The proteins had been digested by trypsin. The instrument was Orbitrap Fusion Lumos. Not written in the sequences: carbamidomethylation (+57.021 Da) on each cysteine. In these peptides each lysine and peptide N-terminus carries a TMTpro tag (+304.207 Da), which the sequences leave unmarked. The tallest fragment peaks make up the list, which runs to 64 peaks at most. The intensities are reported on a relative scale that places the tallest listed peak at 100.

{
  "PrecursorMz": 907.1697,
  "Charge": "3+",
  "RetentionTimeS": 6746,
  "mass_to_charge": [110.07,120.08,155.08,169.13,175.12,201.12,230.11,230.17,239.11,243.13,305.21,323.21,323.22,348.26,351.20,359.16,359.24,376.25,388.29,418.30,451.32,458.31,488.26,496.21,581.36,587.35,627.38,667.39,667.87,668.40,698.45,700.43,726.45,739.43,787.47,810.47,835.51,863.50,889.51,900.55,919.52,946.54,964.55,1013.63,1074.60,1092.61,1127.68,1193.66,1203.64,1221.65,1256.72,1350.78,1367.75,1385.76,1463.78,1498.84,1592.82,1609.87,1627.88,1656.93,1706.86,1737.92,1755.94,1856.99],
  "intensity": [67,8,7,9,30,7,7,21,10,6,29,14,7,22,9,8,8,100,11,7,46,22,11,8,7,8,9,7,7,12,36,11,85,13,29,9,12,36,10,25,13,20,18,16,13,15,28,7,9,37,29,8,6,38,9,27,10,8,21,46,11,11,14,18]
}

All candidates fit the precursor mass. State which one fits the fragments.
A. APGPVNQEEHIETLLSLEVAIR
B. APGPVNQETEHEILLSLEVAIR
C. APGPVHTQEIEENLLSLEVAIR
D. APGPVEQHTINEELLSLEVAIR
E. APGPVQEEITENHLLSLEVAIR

Result: C, APGPVHTQEIEENLLSLEVAIR. Matched ions (b and y): 12 for A, 12 for B, 26 for C, 16 for D and 12 for E.

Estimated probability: 0.99
Peak labels:
  175.12 y1 +R
  359.24 y3 +AI
  458.31 y4 +V
  587.35 y5 +E
  700.43 y6 +L
  787.47 y7 +S
  900.55 y8 +L
  1013.63 y9 +L
  1127.68 y10 +N
  1256.72 y11 +E
  1385.76 y12 +E
  1498.84 y13 +I
  1627.88 y14 +E
  1755.94 y15 +Q
  1856.99 y16 +T
  376.25 b1 +A
  627.38 b4 +PGP
  726.45 b5 +V
  863.50 b6 +H
  964.55 b7 +T
  1092.61 b8 +Q
  1221.65 b9 +E
  667.87 b10^2 +I
  1463.78 b11 +E
  1592.82 b12 +E
  1706.86 b13 +N
  1367.75 y12-H2O
  1609.87 y14-H2O
  1737.92 y15-H2O
  946.54 b7-H2O
  1074.60 b8-H2O
  1203.64 b9-H2O
  348.26 a1
  698.45 a5
  835.51 a6
  1193.66 a9
  155.08 PG internal
  201.12 LS internal
  230.11 TQ internal
  239.11 HT internal
  243.13 EI internal
  351.20 PGPV internal
  359.16 TQE internal
  488.26 PGPVH internal
  496.21 HTQE internal
  110.07 immonium H
  305.21 cleaved tag